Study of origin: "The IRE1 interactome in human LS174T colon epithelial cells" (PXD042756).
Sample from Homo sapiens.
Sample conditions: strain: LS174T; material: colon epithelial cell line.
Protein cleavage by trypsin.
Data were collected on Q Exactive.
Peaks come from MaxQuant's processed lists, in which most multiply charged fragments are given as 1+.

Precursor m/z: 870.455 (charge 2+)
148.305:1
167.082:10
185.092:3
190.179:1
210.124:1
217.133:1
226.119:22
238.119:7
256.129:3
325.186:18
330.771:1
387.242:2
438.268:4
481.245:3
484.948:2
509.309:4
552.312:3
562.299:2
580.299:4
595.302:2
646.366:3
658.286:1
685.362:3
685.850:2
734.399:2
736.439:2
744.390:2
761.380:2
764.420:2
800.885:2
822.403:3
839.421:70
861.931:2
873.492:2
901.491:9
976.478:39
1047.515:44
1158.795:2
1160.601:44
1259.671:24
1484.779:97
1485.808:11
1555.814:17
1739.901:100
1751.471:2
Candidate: PSAPQVLAHPFFWSR 99%
Formula: C84H118N22O19; Monoisotopic mass: 1738.8944 Da; Explained intensity: 92%; Bond coverage: 8 of 14; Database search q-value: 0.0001; Taxon: Homo sapiens; Precursor neutral mass: 1738.895 Da; Order not shown by the fragments: P1-S2, P4-Q5, P10-F11, F12-R15
Annotated peaks:
595.302 y4
839.421 y6
976.478 y7
1047.515 y8
1160.601 y9
1259.671 y10
1484.779 y12
1555.814 y13
185.092 b2
256.129 b3
481.245 b5
901.491 b9
685.362 y11-H2O^2
685.850 y11-NH3^2
167.082 b2-H2O
238.119 b3-H2O
562.299 b6-H2O
873.492 a9
1739.901 precursor
226.119 internal PQ
325.186 internal PQV
438.268 internal PQVL
509.309 internal PQVLA
646.366 internal PQVLAH